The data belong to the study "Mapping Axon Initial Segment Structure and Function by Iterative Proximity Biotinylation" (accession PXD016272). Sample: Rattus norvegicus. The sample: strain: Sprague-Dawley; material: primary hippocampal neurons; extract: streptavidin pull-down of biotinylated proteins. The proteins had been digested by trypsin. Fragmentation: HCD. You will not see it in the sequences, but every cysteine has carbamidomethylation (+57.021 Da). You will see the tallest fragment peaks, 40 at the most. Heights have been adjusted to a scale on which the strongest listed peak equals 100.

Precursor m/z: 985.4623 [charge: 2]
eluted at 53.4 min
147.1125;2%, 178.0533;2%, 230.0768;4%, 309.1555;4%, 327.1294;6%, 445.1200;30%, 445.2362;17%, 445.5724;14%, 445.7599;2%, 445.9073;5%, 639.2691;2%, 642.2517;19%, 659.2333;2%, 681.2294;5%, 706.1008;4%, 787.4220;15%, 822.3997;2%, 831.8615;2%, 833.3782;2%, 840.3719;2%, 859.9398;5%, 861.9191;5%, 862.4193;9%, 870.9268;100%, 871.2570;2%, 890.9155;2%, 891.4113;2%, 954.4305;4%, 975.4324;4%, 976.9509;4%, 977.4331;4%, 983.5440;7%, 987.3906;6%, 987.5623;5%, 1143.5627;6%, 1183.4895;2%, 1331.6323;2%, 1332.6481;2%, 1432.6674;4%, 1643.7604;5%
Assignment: NDPPNTSTCPVPEDSLVK [0.90]
Modified residues: only the fixed ones
Molecular formula: C82H132N22O32S
Mass error: +0.1 ppm
Intensity explained: 55%
Backbone bonds with an ion: 7 of 17
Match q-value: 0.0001
Protein match: GPRIN family member 3 (Gprin3, A0ABK0LZG4)
Residues: 188-205
Species: Rattus norvegicus
Measured neutral mass: 1968.910 Da
Identified fragments:
147.1125;2% (y(1)), 178.0533;2% (?), 230.0768;4% (b(2)), 309.1555;4% (internal-PPN), 327.1294;6% (b(3)), 445.1200;30% (?), 445.2362;17% (?), 445.5724;14% (?), 445.7599;2% (?), 445.9073;5% (?), 639.2691;2% (b(6)), 642.2517;19% (?), 659.2333;2% (?), 681.2294;5% (?), 706.1008;4% (?), 787.4220;15% (y(7)), 822.3997;2% (y(15)^2+), 831.8615;2% (?), 833.3782;2% (?), 840.3719;2% (?), 859.9398;5% (?), 861.9191;5% (y(16)-H2O^2+), 862.4193;9% (y(16)-NH3^2+), 870.9268;100% (y(16)^2+), 871.2570;2% (?), 890.9155;2% (?), 891.4113;2% (?), 954.4305;4% (?), 975.4324;4% (?), 976.9509;4% (p-NH3^2+), 977.4331;4% (?), 983.5440;7% (y(9)), 987.3906;6% (b(9)), 987.5623;5% (?), 1143.5627;6% (y(10)), 1183.4895;2% (b(11)), 1331.6323;2% (y(12)), 1332.6481;2% (?), 1432.6674;4% (?), 1643.7604;5% (?)